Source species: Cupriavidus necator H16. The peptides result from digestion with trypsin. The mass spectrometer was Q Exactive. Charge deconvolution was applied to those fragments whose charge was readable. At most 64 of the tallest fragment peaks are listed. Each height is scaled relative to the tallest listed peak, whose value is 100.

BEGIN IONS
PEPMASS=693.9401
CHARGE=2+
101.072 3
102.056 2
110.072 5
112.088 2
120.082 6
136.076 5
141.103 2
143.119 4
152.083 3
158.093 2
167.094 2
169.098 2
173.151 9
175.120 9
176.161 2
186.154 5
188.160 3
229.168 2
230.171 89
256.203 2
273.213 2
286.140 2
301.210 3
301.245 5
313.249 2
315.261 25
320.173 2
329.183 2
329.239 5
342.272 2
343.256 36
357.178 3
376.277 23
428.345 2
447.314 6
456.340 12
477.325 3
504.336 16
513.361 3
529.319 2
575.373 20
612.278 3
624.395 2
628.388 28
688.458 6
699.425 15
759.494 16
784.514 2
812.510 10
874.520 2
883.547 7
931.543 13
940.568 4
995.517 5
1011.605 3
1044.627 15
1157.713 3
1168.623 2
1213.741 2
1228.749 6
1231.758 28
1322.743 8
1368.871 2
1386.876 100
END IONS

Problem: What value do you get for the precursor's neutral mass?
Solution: 1385.866 Da, obtained as 2 × (m/z − 1.00728).

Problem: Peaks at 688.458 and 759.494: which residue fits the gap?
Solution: Observed difference: 71.036. Matching residue: alanine (A). Residue mass: 71.037.

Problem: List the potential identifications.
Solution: (tmt)-IIGDAIAGAK(tmt)
Estimated probability: 0.99

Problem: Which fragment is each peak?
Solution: 1386.88 -> parent, 230.17 -> whole tag, 343.26 -> b(1), 628.39 -> b(4), 315.26 -> a(1), 376.28 -> y(1), 575.37 -> y(4), 759.49 -> y(6), 504.34 -> y(3), 1044.63 -> y(9), 699.43 -> b(5), 931.54 -> y(8), 456.34 -> b(2), 812.51 -> b(6), 883.55 -> b(7), 688.46 -> y(5), 447.31 -> y(2), 940.57 -> b(8), 513.36 -> b(3), 357.18 -> int IGDA, 1011.61 -> b(9), 874.52 -> y(7), 428.35 -> a(2), 784.51 -> a(6), 286.14 -> int IGD

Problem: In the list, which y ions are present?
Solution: y1, y2, y3, y4, y5, y6, y7, y8 and y9.

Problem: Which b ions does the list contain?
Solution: b1, b2, b3, b4, b5, b6, b7, b8 and b9.

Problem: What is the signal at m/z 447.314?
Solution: The ion y(2) accounts for m/z 447.314: the last 2 residues (AK), charge 1+.

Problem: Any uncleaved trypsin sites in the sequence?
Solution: Missed cleavages: none.